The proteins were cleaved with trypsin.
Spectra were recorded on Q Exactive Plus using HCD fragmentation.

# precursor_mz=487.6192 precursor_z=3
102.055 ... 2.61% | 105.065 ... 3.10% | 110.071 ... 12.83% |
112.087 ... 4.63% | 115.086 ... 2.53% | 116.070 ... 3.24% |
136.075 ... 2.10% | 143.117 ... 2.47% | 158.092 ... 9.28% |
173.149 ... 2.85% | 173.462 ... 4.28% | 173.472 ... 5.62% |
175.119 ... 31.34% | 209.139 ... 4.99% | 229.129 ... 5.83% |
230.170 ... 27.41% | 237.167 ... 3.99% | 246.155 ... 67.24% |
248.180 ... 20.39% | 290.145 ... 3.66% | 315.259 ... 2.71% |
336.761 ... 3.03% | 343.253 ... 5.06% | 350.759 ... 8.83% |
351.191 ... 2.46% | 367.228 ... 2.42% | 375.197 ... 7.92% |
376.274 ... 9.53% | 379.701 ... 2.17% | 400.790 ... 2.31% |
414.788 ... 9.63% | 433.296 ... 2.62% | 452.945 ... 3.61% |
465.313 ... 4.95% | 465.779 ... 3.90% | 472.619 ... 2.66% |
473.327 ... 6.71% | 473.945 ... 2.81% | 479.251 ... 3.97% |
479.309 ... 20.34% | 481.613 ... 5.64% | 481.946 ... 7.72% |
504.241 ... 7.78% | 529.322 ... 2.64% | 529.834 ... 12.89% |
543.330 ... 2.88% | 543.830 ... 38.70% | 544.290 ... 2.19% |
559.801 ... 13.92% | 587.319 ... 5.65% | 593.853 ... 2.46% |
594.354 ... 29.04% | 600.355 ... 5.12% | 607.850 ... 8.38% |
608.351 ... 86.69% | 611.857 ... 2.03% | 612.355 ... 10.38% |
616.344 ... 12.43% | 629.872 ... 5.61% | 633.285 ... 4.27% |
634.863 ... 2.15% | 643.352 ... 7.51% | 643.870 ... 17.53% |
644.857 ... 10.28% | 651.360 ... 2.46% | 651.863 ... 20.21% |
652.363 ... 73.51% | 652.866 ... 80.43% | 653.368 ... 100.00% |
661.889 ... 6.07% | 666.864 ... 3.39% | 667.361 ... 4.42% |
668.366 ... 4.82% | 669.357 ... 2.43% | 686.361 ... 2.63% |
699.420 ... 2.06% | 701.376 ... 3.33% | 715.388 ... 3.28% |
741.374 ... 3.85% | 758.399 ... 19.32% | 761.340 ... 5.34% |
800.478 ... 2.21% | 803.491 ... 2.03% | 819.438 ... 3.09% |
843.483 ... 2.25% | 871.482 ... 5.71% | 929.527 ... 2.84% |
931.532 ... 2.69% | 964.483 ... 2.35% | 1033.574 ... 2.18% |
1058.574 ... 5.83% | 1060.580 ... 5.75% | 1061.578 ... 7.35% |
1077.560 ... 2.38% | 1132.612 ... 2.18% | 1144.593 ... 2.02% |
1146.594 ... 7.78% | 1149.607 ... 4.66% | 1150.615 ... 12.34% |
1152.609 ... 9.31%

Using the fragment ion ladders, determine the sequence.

The precursor ion (m/z 487.6192, charge 3+) has a neutral mass of 1459.836 Da.

For the y series, read from the C-terminus and start from water plus a proton (19.018):
y1 175.119: +156.101 = R
y2 246.155: +71.036 = A
y3 375.197: +129.042 = E
y4 504.241: +129.044 = E
y5 633.285: +129.044 = E
y6 761.340: +128.055 = Q
Delta (MH+ - last y): 699.50 = tentatively K(+229.16) + L/I, after taking off the terminal +229.16, order unknown

Sequence with mass gaps: [699.50 Da]QEEEAR.

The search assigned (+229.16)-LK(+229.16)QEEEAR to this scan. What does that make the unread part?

- (+229.16)-LK(+229.16): calculated 699.505, observed 699.50
Calculated mass 1459.840 Da; observed 1459.836 Da.

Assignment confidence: 99%
Assigned peaks:
y1 175.119
y2 246.155
y3 375.197
y4 504.241
y5 633.285
y6 761.340
y7 2+ 559.801
b1 343.253
b2 2+ 350.759
b3 2+ 414.788
b4 2+ 479.309
b5 2+ 543.830
b6 2+ 608.351
b7 2+ 643.870
y1-NH3 158.092
y2-NH3 229.129
b7-H2O 2+ 634.863
a1 315.259
precursor-H2O 3+ 481.613
precursor-NH3 3+ 481.946
E immonium 102.055
R-NH3 immonium 112.087
cleaved tag 230.170